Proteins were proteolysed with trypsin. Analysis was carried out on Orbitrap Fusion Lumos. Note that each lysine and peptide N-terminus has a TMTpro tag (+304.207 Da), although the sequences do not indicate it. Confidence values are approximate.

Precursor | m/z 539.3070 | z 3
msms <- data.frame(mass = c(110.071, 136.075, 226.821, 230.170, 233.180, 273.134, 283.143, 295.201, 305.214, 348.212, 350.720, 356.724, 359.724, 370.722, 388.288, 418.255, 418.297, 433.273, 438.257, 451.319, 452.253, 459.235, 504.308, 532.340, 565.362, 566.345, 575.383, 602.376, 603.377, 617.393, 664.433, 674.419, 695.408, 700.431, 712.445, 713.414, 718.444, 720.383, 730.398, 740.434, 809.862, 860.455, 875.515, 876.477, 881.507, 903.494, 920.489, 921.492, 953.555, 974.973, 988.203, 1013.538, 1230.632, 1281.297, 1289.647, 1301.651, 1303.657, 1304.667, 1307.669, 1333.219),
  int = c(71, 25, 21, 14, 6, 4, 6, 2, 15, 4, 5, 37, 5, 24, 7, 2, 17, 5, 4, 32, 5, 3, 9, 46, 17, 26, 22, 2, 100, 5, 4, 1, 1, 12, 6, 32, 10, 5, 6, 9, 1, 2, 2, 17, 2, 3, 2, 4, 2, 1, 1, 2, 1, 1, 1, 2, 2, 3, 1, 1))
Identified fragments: 451.319 [y1 +K]; 566.345 [y2 +D]; 713.414 [y3 +F]; 876.477 [y4 +Y]; 1013.538 [y5 +H]; 418.297 [b1 +I]; 532.340 [b2 +N]; 603.377 [b3 +A]; 740.434 [b4 +H]; 370.722 [b4 2+]; 903.494 [b5 +Y]; 452.253 [b5 2+]; 695.408 [y3-H2O]; 575.383 [a3]; 712.445 [a4]; 110.071 [immonium H]; 136.075 [immonium Y]; 305.214 [intact tag]
Sequence: INAHYFDK
Match confidence: very high
Close rivals: none close
Modifications: only the fixed ones
Calculated mass: 1614.9015 Da
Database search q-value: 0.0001
Residues the ladder does not order: none
Further peaks fit a co-eluting peptide: QALTYAVNK, 3+, precursor 539.33. Ions: 504.308 [b2]; 565.362 [y2]; 617.393 [b3]; 664.433 [y3]; 718.444 [b4]; 881.507 [b5]